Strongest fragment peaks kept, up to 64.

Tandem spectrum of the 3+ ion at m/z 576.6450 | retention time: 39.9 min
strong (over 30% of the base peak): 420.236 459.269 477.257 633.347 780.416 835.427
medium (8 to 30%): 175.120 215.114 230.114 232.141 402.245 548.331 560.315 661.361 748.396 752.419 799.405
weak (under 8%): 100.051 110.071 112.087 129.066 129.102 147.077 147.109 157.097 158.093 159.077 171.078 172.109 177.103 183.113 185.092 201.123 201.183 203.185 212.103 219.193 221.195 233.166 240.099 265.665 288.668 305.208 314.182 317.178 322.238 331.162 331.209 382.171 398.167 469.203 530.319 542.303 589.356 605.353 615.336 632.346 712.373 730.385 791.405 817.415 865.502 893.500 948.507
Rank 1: (+304.21)-DGVGFISSTTGAVGR
Probability: 99%
Elemental formula: C67[13C]7H122N21[15N]O25; Explained intensity: 83%; Cleavages seen: 13 of 14; Protein: Deoxyribonuclease-2-alpha (DNASE2, A0A452F4G7); Species: Capra hircus; Order not shown by the fragments: V3-G4
Peak assignments: 633.347 b4 | 780.416 b5 | 477.257 b2 | 835.427 y9 | 459.269 y5 | 420.236 b1 | 752.419 a5 | 560.315 y6 | 748.396 y8 | 548.331 a3 | 175.120 y1 | 661.361 y7 | 215.114 y2-NH3 | 402.245 y4 | 232.141 y2 | 230.114 internal TGA | 158.093 y1-NH3 | 948.507 y10 | 314.182 y3-NH3 | 112.087 Imm-R-NH3 | 331.209 y3 | 817.415 y9-H2O | 201.123 internal IS | 129.066 internal GA | 159.077 internal TG | 893.500 b6 | 157.097 internal GV | 542.303 y6-H2O | 605.353 a4 | 331.162 internal TTGA | 129.102 internal GV-CO | 730.385 y8-H2O | 615.336 b4-H2O | 865.502 a6 | 183.113 internal IS-H2O | 212.103 internal TGA-H2O

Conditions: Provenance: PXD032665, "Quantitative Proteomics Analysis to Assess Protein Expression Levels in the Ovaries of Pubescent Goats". Organism of origin: Capra hircus. Sample conditions: strain: Anhui white goat; material: ovary; itraq mix: prepubertal and pubertal ovaries. Digested with trypsin. Instrument used: Q Exactive HF.